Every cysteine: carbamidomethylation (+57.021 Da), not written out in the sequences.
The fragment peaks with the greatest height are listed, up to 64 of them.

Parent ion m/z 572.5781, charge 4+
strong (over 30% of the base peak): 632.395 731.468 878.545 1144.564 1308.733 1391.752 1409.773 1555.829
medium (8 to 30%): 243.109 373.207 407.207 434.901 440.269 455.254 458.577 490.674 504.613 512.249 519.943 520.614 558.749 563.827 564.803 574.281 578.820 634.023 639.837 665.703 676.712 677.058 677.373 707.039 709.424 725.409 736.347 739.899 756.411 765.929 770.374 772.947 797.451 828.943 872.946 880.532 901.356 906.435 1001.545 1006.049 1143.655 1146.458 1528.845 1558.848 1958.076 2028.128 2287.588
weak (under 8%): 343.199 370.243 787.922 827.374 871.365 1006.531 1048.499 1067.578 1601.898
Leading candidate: IQKPTLDKPSAETFVK[hydroxyisobutyryl]SAIK
ID confidence: outside chance
Also possible: IQKPTLDKPSAETFVKSAIK[hydroxyisobutyryl] (outside chance)
Neutral mass: 2286.283 Da
Fragment matches (best match):
370.243: b3
373.207: internal K[hydroxyisobutyryl]SA
455.254: y12^3
632.395: y5
676.712: b18^3
725.409: y19^3
731.468: y6
878.545: y7
1006.049: b18-NH3^2
1308.733: b12
1391.752: b13-H2O
1409.773: b13
2028.128: b18

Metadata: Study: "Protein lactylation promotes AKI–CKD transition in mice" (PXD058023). Biological source: Mus musculus. Sample conditions: material: kidney. The proteins had been digested by trypsin. MS used: timsTOF Pro. Multiply charged fragments may be listed at their singly charged m/z, since the data were charge-deconvoluted.